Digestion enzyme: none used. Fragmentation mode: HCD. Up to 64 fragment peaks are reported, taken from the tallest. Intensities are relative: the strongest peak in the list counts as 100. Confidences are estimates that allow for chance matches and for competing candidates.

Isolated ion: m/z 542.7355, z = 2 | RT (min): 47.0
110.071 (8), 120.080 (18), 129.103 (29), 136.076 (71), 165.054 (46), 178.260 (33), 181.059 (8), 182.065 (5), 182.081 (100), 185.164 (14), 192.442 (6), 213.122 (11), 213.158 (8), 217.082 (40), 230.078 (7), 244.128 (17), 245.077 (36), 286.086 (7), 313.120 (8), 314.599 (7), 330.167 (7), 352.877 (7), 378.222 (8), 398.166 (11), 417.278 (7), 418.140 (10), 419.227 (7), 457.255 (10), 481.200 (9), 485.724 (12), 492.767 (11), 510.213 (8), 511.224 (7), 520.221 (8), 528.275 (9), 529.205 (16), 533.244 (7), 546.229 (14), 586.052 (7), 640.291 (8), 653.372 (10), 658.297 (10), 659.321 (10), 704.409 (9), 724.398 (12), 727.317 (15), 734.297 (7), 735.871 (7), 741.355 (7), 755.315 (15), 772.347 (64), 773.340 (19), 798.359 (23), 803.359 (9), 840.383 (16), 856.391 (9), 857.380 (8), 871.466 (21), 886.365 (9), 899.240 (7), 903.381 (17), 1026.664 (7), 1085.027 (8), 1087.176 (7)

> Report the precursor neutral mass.
(m/z − 1.00728) × 2 = 1083.456 Da.

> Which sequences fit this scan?
DELKGDNMY
Est. probability: 99%
Close rivals: none in contention

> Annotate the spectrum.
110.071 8 ?
120.080 18 ?
129.103 29 ?
136.076 71 immonium Y
165.054 46 ?
178.260 33 ?
181.059 8 ?
182.065 5 ?
182.081 100 y(1)
185.164 14 ?
192.442 6 ?
213.122 11 ?
213.158 8 ?
217.082 40 a(2)
230.078 7 internal-DN
244.128 17 ?
245.077 36 b(2)
286.086 7 ?
313.120 8 y(2)
314.599 7 ?
330.167 7 a(3)
352.877 7 ?
378.222 8 ?
398.166 11 ?
417.278 7 ?
418.140 10 internal-GDNM
419.227 7 ?
457.255 10 ?
481.200 9 ?
485.724 12 ?
492.767 11 ?
510.213 8 ?
511.224 7 ?
520.221 8 ?
528.275 9 ?
529.205 16 ?
533.244 7 ?
546.229 14 ?
586.052 7 ?
640.291 8 b(6)-H2O
653.372 10 ?
658.297 10 b(6)
659.321 10 ?
704.409 9 ?
724.398 12 ?
727.317 15 y(6)
734.297 7 ?
735.871 7 ?
741.355 7 ?
755.315 15 b(7)-NH3
772.347 64 b(7)
773.340 19 ?
798.359 23 ?
803.359 9 ?
840.383 16 y(7)
856.391 9 ?
857.380 8 ?
871.466 21 ?
886.365 9 b(8)-NH3
899.240 7 ?
903.381 17 b(8)
1026.664 7 ?
1085.027 8 ?
1087.176 7 ?

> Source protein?
Ubiquitin carboxyl-terminal hydrolase 20 (USP20, Q9Y2K6), residues 550 to 558; number of other genes with the same peptide: 1.

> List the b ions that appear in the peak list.
b2, b6, b7 and b8.

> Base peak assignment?
m/z 182.081, ion y(1), the last residue (Y), charge 1+.

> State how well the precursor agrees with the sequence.
Since the calculated m/z is 542.7344, the error works out to +2.0 ppm.